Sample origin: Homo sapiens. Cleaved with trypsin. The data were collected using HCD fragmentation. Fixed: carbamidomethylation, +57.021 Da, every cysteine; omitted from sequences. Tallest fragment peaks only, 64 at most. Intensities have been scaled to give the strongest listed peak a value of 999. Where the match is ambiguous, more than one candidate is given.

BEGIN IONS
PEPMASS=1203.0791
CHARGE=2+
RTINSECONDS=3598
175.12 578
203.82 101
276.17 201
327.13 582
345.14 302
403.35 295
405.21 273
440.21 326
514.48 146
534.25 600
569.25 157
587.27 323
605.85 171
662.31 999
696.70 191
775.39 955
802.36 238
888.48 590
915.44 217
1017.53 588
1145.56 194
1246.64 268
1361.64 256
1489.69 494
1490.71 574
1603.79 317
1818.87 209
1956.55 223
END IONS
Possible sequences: {"DAASLESQLQ[+0.9840]DTQELLQEETR": "85%", "DAASLESQLQDTQELLQEETR at M+1": "5%"}
Modified residues: deamidation on Q10
Monoisotopic mass: 2404.1242 Da
Intensity explained: 84%
Source protein: Myosin-10 (MYH10, P35580)
Position in protein: 1309-1329
Precursor neutral mass: 2404.144 Da
Residues whose order the peaks leave open: D1-S4, L5-E6, S7-Q8
Labelled peaks, assuming the first:
m/z 175.12: y1
m/z 276.17: y2
m/z 327.13: b4-18
m/z 345.14: b4
m/z 405.21: y3
m/z 440.21: b5-18
m/z 534.25: y4
m/z 569.25: b6-18
m/z 587.27: b6
m/z 662.31: y5
m/z 775.39: y6
m/z 802.36: b8
m/z 888.48: y7
m/z 915.44: b9
m/z 1017.53: y8
m/z 1145.56: y9
m/z 1246.64: y10
m/z 1361.64: y11
m/z 1490.71: y12
m/z 1603.79: y13
m/z 1818.87: y15